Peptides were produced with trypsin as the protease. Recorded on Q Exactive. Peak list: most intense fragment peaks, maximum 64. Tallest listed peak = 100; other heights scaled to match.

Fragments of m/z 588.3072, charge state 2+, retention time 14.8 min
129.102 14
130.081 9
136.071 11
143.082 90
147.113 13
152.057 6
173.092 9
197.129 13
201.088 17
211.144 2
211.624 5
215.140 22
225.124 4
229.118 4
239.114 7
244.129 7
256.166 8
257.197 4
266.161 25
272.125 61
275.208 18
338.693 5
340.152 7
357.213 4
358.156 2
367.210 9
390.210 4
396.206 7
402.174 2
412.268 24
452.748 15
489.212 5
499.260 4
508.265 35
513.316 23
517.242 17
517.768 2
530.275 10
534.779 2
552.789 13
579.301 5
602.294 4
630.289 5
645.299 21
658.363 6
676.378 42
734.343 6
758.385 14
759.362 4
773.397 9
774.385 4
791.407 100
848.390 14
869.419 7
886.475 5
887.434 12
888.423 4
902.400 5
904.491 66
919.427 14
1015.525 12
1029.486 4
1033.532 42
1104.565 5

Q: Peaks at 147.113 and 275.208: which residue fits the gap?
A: A difference of 128.095 is observed; it matches lysine (K), residue mass 128.095.

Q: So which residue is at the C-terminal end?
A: Lysine [K].

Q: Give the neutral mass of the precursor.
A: In daltons, 1174.600, from (m/z − 1.00728) × 2.

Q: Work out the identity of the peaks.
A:
m/z 147.113: y1 +K
m/z 275.208: y2 +K
m/z 412.268: y3 +H
m/z 513.316: y4 +T
m/z 676.378: y5 +Y
m/z 338.693: y5^2
m/z 791.407: y6 +D
m/z 396.206: y6^2
m/z 904.491: y7 +I
m/z 452.748: y7^2
m/z 1033.532: y8 +E
m/z 1104.565: y9 +A
m/z 552.789: y9^2
m/z 143.082: b2 +AA
m/z 272.125: b3 +E
m/z 129.102: y1-H2O
m/z 257.197: y2-H2O
m/z 658.363: y5-H2O
m/z 773.397: y6-H2O
m/z 774.385: y6-NH3
m/z 886.475: y7-H2O
m/z 1015.525: y8-H2O
m/z 508.265: y8-H2O^2
m/z 244.129: a3
m/z 579.301: precursor-H2O^2
m/z 173.092: internal AE-CO
m/z 201.088: internal AE
m/z 229.118: internal ID
m/z 239.114: internal TH
m/z 266.161: internal HK
m/z 367.210: internal THK
m/z 530.275: internal YTHK

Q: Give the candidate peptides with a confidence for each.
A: AAEIDYTHKK
Confidence: very strong, 99%